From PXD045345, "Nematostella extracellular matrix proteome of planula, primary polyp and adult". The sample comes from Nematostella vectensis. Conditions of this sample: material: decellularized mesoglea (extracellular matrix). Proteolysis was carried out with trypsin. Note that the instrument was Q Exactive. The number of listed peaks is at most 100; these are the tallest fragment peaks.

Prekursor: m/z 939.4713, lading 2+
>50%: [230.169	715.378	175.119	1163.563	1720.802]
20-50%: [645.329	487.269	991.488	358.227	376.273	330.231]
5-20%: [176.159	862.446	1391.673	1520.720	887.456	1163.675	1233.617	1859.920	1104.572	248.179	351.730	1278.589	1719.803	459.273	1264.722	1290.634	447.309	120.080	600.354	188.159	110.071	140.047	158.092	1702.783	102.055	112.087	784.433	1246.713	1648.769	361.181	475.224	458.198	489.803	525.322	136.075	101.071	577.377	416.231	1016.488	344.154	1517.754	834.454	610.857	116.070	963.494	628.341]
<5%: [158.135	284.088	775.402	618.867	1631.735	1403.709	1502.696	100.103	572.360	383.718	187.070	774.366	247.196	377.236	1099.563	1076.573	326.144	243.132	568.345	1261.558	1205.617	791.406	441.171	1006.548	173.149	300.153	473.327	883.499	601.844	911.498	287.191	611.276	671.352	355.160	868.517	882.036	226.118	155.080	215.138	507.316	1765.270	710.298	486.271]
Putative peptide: (tmt)-QELDFELEGLNGER
Match probability: 0.99
Modified residues: a TMT 6/10/11-plex tag on the N-terminus | Molecular formula: C78[13C]4H129N20[15N]O29 | Calculated mass: 1876.9370 Da | Precursor error: -4.7 ppm | Matched intensity: 64% | Bonds covered: 12 of 13 | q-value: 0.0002 | From protein: ABC1 atypical kinase-like domain-containing protein (NEMVEDRAFT_v1g179780, A7RMH8) | Position in protein: 199-212 | Residues the ladder does not order: G12-E13
Fragment matches: 230.169: whole tag, 715.378: b4, 175.119: y1, 1163.563: y10, 645.329: y6, 487.269: b2, 991.488: b6, 358.227: b1, 330.231: a1, 862.446: b5, 1391.673: y12, 1520.720: y13, 887.456: y8, 1233.617: b8, 1104.572: b7, 1278.589: y11, 459.273: a2, 1290.634: b9, 120.080: imm F, 600.354: b3, 158.092: y1-NH3, 102.055: imm E, 112.087: imm R-NH3, 361.181: y3, 475.224: y4, 458.198: y4-NH3, 101.071: imm Q, 1016.488: y9, 344.154: y3-NH3, 1517.754: b11, 834.454: a5, 963.494: a6, 1403.709: b10, 1502.696: y13-H2O, 572.360: a3, 187.070: internal EG, 774.366: y7, 1076.573: a7, 243.132: internal EL, 1261.558: y11-NH3, 1205.617: a8, 300.153: internal LEG, 215.138: internal EL-CO